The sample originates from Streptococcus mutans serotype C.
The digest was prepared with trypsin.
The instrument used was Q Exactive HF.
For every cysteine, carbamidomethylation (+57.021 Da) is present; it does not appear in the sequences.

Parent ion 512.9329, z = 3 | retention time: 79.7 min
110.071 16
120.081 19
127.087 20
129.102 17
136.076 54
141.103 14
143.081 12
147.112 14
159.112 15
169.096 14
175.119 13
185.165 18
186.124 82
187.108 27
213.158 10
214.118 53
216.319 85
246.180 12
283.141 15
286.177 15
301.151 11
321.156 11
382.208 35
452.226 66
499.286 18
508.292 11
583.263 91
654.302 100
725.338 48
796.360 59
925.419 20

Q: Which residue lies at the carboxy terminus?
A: Arginine [R].

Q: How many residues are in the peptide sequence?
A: Peptide length = 14 residues.

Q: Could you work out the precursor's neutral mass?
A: 1535.777 Da, where the mass equals 3 times (m/z − 1.00728).

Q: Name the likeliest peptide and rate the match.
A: NVSVVIEAAAMNYR, probability 0.99

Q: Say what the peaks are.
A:
136.076: Imm-Y
143.081: int AA
159.112: int VS-28
169.096: int VS-18
175.119: y1
185.165: int VI-28
186.124: a2
187.108: int VS
213.158: int VI
214.118: b2
283.141: b3-18
286.177: int VSV
301.151: b3
321.156: y2-17
382.208: b4-18
452.226: y3
499.286: b5
583.263: y4
654.302: y5
725.338: y6
925.419: y8

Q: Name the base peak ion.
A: m/z 654.302 represents y5, namely the last 5 residues (AMNYR), charge 1+.

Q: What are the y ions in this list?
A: y1, y3, y4, y5, y6 and y8.

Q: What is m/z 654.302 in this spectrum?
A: The peak at m/z 654.302 is the ion y5, which here means the last 5 residues (AMNYR), charge 1+.